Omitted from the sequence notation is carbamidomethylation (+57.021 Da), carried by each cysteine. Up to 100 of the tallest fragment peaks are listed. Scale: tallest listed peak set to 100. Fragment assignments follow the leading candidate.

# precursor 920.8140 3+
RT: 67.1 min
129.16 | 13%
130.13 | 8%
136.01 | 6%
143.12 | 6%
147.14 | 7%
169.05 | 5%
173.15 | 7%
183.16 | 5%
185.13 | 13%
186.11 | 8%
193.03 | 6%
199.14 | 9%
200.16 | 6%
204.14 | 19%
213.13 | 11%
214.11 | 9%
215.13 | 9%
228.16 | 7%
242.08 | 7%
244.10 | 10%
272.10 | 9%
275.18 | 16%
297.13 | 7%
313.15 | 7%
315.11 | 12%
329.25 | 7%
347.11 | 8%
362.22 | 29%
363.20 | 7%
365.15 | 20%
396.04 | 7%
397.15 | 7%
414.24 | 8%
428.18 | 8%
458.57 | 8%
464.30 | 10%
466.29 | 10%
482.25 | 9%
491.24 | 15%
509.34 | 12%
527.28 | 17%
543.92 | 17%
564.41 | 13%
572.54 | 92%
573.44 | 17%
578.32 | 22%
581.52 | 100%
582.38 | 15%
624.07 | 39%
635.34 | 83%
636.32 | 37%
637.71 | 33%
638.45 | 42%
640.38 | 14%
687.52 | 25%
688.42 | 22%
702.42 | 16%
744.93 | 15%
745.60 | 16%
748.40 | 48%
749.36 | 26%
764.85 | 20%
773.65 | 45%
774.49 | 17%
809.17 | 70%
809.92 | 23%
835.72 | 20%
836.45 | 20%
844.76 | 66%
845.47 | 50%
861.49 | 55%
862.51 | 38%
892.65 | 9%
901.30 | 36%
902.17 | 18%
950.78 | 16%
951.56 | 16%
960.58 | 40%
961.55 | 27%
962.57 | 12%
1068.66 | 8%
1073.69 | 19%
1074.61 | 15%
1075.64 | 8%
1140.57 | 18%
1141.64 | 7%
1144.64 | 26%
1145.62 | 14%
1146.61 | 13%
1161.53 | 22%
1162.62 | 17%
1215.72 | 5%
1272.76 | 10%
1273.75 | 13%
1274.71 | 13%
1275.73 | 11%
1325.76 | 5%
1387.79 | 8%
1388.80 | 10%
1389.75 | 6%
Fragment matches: 129.16 is y(1)-H2O; 147.14 is y(1); 183.16 is b(3) 2+; 204.14 is y(2); 228.16 is b(2); 275.18 is y(3); 347.11 is b(3)-H2O; 362.22 is y(4); 363.20 is y(4) isotope; 365.15 is b(3); 464.30 is b(4); 491.24 is y(5); 509.34 is b(10) 2+; 578.32 is y(6); 581.52 is b(12) 2+; 635.34 is y(7); 636.32 is y(7) isotope; 637.71 is b(13) 2+; 687.52 is b(14) 2+; 702.42 is b(6); 744.93 is b(15) 2+; 748.40 is y(8); 749.36 is y(8) isotope; 773.65 is b(16) 2+; 809.17 is b(17) 2+; 844.76 is b(18) 2+; 845.47 is y(27) 3+; 861.49 is y(9); 862.51 is y(9) isotope; 901.30 is b(19) 2+; 950.78 is b(20) 2+; 960.58 is y(10); 961.55 is y(10) isotope; 1073.69 is y(11); 1074.61 is y(11) isotope; 1144.64 is y(12); 1145.62 is y(12) isotope; 1161.53 is b(12); 1162.62 is b(12) isotope; 1215.72 is y(13); 1272.76 is y(14); 1274.71 is b(13); 1275.73 is b(13) isotope; 1387.79 is y(15)
Call: INHVHTGGNSSGIVDGAALVLIGSESAGK
Est. probability: 0.99
PTMs: none
Molecular formula: C117H194N36O41
Precursor mass error: -0.0 ppm
Matched intensity: 61%
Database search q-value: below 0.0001
Protein match: Acetyl-CoA acetyltransferase (MSMEG_5721, A0R466)
Taxon: Mycolicibacterium smegmatis

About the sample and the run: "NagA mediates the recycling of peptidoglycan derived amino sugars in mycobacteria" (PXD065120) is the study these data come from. The biological source of the sample is Mycolicibacterium smegmatis. The sample: material: whole cells; medium: Middlebrook 7H9; time: mid-exponential phase (OD600 0.8); genotype: wild type. Peptides were generated by digestion with trypsin. MS/MS acquired on Orbitrap Fusion. Expect fragment mass errors of up to 0.5 m/z.